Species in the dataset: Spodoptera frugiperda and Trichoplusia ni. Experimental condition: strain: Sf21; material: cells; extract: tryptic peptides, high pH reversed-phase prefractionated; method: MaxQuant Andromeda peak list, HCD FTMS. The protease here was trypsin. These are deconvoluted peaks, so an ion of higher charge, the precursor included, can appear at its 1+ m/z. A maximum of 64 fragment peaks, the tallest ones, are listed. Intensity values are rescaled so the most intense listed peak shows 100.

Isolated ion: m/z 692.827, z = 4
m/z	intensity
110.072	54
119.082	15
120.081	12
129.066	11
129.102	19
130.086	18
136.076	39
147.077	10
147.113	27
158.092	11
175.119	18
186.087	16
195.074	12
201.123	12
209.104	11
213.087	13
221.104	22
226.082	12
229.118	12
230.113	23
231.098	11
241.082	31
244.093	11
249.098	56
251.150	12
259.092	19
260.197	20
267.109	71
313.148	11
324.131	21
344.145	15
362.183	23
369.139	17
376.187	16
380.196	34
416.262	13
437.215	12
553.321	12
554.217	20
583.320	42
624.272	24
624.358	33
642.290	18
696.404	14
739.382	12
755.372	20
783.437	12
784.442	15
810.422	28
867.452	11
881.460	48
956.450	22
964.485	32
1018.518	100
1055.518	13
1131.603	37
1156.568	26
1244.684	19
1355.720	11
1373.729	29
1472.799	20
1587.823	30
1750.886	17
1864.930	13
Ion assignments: 175.119 y1 +R; 416.262 y4 +AGL; 553.321 y5 +H; 624.358 y6 +A; 739.382 y7 +D; 810.422 y8 +A; 881.460 y9 +A; 1018.518 y10 +H; 1131.603 y11 +I; 1244.684 y12 +I; 1373.729 y13 +E; 1472.799 y14 +V; 1587.823 y15 +D; 1750.886 y16 +Y; 1864.930 y17 +N; 1055.518 y20^2 +SSA; 259.092 b2 +EE; 158.092 y1-NH3; 1355.720 y13-H2O; 241.082 b2-H2O; 369.139 b3-H2O; 554.217 b5-H2O; 231.098 a2; 129.066 int AG; 186.087 int NA; 201.123 int VE-CO; 209.104 int HA; 229.118 int VE; 251.150 int IH; 324.131 int DAH; 344.145 int DVE; 110.072 immonium H; 136.076 immonium Y
Call: EEQNASSSANYDVEIIHAADAHAGLR [very strong, 99%]
PTMs: none; Chemical formula: C115H178N36O44; Monoisotopic mass: 2767.2798 Da; Measured neutral mass: 2767.279 Da; Residues whose order the peaks leave open: Q3-S6, S7-A9, A23-L25